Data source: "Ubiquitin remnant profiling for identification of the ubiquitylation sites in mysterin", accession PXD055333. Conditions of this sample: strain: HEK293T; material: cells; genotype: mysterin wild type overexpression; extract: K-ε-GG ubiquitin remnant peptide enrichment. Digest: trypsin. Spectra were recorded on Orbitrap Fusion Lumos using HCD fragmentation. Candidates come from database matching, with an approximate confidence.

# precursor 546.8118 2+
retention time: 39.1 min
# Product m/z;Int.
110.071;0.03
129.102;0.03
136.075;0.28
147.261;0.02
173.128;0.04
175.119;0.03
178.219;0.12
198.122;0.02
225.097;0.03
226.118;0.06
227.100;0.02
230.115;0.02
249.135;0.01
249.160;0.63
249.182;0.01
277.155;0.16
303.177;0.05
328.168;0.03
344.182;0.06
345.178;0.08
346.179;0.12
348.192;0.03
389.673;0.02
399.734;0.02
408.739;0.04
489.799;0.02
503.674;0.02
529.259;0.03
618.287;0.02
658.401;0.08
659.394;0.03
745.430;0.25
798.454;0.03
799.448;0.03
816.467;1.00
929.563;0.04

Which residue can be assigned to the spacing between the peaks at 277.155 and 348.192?
Measured gap 71.037 versus residue mass 71.037: a match to alanine (A).

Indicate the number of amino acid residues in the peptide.
Length: 8 residues.

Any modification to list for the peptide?
Yes (a diglycine remnant of ubiquitin on K6).

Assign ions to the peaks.
175.119 y1
303.177 y2
658.401 y4
745.430 y5
816.467 y6
408.739 y6²⁺
277.155 b2
348.192 b3
798.454 y6-H2O
799.448 y6-NH3
399.734 y6-H2O²⁺
249.160 a2
136.075 imm Y

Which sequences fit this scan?
YIASLK[GG]QR (prob. 99%)